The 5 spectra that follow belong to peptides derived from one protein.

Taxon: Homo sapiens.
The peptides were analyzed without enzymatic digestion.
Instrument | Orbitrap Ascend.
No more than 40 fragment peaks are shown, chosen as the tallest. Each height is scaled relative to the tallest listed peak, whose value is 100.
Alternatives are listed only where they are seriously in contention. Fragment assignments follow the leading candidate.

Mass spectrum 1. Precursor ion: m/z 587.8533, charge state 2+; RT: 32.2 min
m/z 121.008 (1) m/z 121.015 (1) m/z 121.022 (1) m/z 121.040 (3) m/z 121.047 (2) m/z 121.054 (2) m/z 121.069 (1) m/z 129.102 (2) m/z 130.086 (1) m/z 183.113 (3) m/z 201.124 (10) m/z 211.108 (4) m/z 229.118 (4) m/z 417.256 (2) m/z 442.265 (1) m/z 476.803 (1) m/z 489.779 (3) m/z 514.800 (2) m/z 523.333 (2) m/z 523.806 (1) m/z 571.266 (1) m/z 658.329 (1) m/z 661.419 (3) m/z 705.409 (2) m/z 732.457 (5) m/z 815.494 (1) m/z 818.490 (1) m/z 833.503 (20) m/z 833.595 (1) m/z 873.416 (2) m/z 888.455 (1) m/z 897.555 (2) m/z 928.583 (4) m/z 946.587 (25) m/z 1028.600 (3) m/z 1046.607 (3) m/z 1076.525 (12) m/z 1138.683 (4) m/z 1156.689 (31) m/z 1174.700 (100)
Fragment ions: 661.419 = y5 | 732.457 = y6 | 833.503 = y7 | 417.256 = y7²⁺ | 946.587 = y8 | 523.333 = y9²⁺ | 229.118 = b2 | 897.555 = b8 | 1028.600 = b9 | 514.800 = b9²⁺ | 129.102 = y1-H2O | 130.086 = y1-NH3 | 815.494 = y7-H2O | 928.583 = y8-H2O | 211.108 = b2-H2O | 201.124 = a2 | 1174.700 = prec
ID: EVITAVRKMK
Confidence: 0.99

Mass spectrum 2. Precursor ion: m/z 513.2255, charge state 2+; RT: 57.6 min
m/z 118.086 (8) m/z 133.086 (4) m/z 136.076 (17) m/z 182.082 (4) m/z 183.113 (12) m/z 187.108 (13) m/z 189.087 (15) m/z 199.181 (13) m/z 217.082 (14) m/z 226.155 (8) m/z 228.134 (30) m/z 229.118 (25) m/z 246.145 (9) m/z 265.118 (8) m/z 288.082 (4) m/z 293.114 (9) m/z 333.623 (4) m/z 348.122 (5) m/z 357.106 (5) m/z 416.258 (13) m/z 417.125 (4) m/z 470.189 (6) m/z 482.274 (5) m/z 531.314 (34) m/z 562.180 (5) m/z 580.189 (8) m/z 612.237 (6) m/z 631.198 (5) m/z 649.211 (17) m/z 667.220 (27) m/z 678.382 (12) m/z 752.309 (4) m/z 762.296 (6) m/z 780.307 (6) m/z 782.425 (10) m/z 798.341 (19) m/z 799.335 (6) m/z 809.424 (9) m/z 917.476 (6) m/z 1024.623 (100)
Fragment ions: 118.086 = y1 | 246.145 = y2 | 293.114 = b2 | 580.189 = b5 | 667.220 = b6 | 780.307 = b7 | 228.134 = y2-H2O | 229.118 = y2-NH3 | 562.180 = b5-H2O | 649.211 = b6-H2O | 762.296 = b7-H2O | 265.118 = a2 | 752.309 = a7 | 288.082 = internal DGD | 417.125 = internal EDGD | 136.076 = immonium Y
ID: YEDGDSIQV
Confidence: 0.99

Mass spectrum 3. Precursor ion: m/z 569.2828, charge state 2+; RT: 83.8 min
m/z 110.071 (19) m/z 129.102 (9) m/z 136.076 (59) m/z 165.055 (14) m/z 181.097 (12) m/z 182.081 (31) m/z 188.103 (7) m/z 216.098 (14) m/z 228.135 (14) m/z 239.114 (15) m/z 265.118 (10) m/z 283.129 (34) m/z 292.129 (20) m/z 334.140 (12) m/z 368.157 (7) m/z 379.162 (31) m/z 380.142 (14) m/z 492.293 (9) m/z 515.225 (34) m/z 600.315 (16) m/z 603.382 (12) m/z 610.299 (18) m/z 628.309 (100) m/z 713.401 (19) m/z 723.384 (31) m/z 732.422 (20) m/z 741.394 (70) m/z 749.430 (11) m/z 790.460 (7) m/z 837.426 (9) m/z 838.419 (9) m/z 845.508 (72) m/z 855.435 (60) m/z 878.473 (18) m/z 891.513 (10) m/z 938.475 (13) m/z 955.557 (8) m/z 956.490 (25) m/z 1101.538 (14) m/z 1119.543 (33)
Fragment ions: 182.081 = y1 | 283.129 = y2 | 239.114 = b2 | 368.157 = b3 | 515.225 = b4 | 628.309 = b5 | 741.394 = b6 | 855.435 = b7 | 956.490 = b8 | 265.118 = y2-H2O | 379.162 = y3-H2O | 380.142 = y3-NH3 | 610.299 = b5-H2O | 723.384 = b6-H2O | 837.426 = b7-H2O | 938.475 = b8-H2O | 600.315 = a5 | 713.401 = a6 | 188.103 = internal NT-CO | 216.098 = internal NT | 228.135 = internal LN | 110.071 = immonium H | 136.076 = immonium Y
ID: HTEFLLNTY
Confidence: 0.99

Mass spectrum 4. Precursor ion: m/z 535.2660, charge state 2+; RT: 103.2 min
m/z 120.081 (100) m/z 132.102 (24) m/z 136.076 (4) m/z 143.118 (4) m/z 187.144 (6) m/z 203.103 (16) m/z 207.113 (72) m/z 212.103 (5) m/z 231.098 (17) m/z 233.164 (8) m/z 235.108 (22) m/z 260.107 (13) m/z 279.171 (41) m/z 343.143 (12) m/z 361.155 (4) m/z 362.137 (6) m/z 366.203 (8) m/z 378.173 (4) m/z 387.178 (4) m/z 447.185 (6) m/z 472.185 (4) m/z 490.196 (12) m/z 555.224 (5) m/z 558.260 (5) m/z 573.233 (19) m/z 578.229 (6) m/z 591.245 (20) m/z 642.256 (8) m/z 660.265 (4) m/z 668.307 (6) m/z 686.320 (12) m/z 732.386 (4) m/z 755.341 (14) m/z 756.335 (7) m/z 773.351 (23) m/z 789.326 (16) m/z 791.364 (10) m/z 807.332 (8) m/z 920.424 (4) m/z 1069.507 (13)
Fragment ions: 132.102 = y1 | 279.171 = y2 | 366.203 = y3 | 231.098 = b2 | 362.137 = b3 | 490.196 = b4 | 591.245 = b5 | 791.364 = b7 | 472.185 = b4-H2O | 573.233 = b5-H2O | 686.320 = b6-H2O | 773.351 = b7-H2O | 920.424 = b8-H2O | 203.103 = a2 | 207.113 = internal SF-CO | 235.108 = internal SF | 260.107 = internal MQ | 343.143 = internal MQT-H2O | 361.155 = internal MQT | 120.081 = immonium F
ID: TEMQTISFI
Confidence: 0.99

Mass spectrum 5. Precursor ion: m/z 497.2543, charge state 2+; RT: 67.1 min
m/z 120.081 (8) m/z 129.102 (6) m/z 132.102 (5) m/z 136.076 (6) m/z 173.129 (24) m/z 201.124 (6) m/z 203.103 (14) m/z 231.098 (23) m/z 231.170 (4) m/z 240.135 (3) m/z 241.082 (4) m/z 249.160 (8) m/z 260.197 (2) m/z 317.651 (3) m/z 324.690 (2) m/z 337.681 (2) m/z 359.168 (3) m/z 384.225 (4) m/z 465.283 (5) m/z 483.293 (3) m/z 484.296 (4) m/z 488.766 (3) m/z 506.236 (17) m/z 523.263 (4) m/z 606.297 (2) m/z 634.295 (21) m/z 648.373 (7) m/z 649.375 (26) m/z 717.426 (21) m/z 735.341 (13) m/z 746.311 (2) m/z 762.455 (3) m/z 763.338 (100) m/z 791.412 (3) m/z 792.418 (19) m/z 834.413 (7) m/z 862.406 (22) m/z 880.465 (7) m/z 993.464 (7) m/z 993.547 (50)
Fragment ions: 132.102 = y1 | 231.170 = y2 | 359.168 = b3 | 506.236 = b4 | 634.295 = b5 | 317.651 = b5²⁺ | 763.338 = b6 | 862.406 = b7 | 746.311 = b6-NH3 | 606.297 = a5 | 735.341 = a6 | 834.413 = a7 | 120.081 = immonium F
ID: RDSFQEVL
Confidence: 0.98

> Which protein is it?
Collagen alpha-3(VI) chain (COL6A3, P12111).